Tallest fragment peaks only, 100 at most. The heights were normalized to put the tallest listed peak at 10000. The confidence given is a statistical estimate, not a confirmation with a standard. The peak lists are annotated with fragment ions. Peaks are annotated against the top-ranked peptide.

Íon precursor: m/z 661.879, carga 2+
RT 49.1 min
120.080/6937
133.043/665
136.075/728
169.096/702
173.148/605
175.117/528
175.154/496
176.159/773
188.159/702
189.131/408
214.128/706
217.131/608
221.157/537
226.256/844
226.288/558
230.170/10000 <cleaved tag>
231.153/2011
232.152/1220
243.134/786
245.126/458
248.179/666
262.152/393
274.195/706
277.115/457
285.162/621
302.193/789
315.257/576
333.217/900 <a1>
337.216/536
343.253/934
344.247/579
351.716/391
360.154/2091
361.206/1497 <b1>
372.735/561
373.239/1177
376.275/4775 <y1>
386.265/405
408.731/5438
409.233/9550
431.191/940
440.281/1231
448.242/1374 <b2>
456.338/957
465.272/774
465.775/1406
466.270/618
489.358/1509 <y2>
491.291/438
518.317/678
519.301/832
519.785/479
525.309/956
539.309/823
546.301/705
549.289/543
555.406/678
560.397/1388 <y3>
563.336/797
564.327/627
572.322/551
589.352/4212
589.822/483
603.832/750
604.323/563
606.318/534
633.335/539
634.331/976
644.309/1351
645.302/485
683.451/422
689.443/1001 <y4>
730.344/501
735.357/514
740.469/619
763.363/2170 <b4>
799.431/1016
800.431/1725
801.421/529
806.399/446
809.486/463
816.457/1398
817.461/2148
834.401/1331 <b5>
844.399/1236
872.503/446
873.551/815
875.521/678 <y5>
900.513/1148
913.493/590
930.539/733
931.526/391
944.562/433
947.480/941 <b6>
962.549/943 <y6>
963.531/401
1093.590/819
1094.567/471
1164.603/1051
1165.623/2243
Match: [TMT6plex]-MSWEALK[TMT6plex], very high
Monoisotopic mass: 1321.7470 Da
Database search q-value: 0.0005
From protein: Pre-mRNA-splicing factor CWC22 homolog (CWC22, Q9HCG8)
Residues: 157-163
Species: Homo sapiens
Measured neutral mass: 1321.743 Da
Order not fixed by the main ion series: none

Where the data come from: Material from Homo sapiens was analysed. Experimental condition: strain: SaOS-2; material: osteosarcoma cells; tmt mix: MST4 overexpression and empty vector control, three replicates each. Enzyme: trypsin. Tandem mass spectra were obtained on Orbitrap Fusion by means of HCD fragmentation.